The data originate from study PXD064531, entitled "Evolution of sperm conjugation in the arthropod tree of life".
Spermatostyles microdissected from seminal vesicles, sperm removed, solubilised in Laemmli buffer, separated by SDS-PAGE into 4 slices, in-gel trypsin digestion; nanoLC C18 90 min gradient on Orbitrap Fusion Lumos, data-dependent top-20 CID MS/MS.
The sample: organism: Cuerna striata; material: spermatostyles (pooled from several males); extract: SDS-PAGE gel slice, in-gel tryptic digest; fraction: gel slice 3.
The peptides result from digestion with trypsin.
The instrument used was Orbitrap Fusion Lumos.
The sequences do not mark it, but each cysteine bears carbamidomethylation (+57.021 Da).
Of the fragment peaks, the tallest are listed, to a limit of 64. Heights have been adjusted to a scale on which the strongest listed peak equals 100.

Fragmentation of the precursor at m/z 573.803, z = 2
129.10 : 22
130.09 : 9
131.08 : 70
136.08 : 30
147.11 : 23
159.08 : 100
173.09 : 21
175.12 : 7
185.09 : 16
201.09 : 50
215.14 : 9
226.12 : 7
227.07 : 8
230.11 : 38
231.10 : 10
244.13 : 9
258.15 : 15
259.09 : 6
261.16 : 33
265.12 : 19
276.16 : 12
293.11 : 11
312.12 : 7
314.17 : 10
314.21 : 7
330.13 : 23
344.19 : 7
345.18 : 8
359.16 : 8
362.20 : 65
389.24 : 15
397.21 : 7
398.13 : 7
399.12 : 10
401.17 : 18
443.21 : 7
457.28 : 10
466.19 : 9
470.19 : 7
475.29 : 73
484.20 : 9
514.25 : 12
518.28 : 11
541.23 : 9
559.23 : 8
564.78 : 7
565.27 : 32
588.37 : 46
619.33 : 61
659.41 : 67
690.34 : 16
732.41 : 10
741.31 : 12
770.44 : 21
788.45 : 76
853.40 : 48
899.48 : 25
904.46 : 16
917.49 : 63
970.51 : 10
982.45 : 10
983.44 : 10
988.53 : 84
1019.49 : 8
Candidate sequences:
#1 SAAEEAILTNK (almost certain)
Mods: none | Share of listed intensity explained: 70% | Backbone bonds with an ion: 9 of 10 | Protein match: Uncharacterized protein (g.27094, A0A1B6F5Q6) | Residues: 550-560 | Order not fixed by the main ion series: S1-A2
Peak identities: {"y1": 147.11, "y2": 261.16, "y3": 362.20, "y4": 475.29, "y5": 588.37, "y6": 659.41, "y7": 788.45, "y8": 917.49, "y9": 988.53, "b2": 159.08, "b3": 230.11, "b4": 359.16, "b6": 559.23, "y1-H2O": 129.10, "y1-NH3": 130.09, "y2-NH3": 244.13, "y3-NH3": 345.18, "y4-H2O": 457.28, "y7-H2O": 770.44, "y8-H2O": 899.48, "y9-H2O": 970.51, "b5-H2O": 470.19, "b6-H2O": 541.23, "a2": 131.08, "int(AE-CO)": 173.09, "int(AE)": 201.09, "int(LT)": 215.14, "int(EE-CO)": 231.10, "int(EE)": 259.09, "int(AEE-H2O)": 312.12, "int(EAI)": 314.17, "int(AEE)": 330.13, "int(AAEE)": 401.17, "int(EEAI)": 443.21}